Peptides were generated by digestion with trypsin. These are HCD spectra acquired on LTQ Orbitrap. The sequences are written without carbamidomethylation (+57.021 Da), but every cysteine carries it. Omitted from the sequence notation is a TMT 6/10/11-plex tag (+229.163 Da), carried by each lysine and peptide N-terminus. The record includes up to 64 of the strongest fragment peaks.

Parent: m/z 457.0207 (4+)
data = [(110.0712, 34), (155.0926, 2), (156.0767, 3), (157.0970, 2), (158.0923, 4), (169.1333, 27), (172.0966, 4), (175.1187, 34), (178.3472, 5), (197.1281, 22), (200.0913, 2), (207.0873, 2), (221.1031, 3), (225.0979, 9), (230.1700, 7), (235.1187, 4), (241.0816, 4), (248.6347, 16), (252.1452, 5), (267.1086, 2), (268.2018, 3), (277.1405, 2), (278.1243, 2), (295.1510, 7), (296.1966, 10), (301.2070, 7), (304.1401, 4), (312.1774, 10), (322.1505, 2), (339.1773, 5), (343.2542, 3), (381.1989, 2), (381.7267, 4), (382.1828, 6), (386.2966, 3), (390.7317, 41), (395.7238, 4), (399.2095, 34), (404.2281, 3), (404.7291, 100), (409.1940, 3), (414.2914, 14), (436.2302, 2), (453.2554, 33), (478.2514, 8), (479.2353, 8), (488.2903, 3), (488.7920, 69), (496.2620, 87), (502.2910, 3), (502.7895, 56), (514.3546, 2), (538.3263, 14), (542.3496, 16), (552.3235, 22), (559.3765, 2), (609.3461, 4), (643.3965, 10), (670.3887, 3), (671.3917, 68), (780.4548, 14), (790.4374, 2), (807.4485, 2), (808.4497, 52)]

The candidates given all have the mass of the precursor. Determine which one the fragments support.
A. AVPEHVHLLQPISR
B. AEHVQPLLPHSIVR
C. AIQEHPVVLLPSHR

AIQEHPVVLLPSHR, choice C. A count of matched b and y ions gives 2 for A, 3 for B and 15 for C.

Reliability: firm
Identified fragments: {"imm. H": 110.07, "y1-NH3": 158.09, "int. PV-CO": 169.13, "y1": 175.12, "int. PV": 197.13, "int. SH-H2O": 207.09, "int. SH": 225.10, "intact tag": 230.17, "int. HP": 235.12, "y4²⁺": 248.63, "int. EH": 267.11, "y2-NH3": 295.15, "int. PVV": 296.20, "b1": 301.21, "int. PSH-H2O": 304.14, "y2": 312.18, "int. PSH": 322.15, "y3-H2O": 381.20, "y3-NH3": 382.18, "a2": 386.30, "b5-H2O²⁺": 395.72, "y3": 399.21, "b5²⁺": 404.73, "b2": 414.29, "b6²⁺": 453.26, "y4-H2O": 478.25, "y4-NH3": 479.24, "y4": 496.26, "b7²⁺": 502.79, "a3": 514.35, "b3": 542.35, "b8²⁺": 552.32, "y5": 609.35, "a4": 643.40, "b4": 671.39, "a5": 780.45, "b5-H2O": 790.44, "b5": 808.45}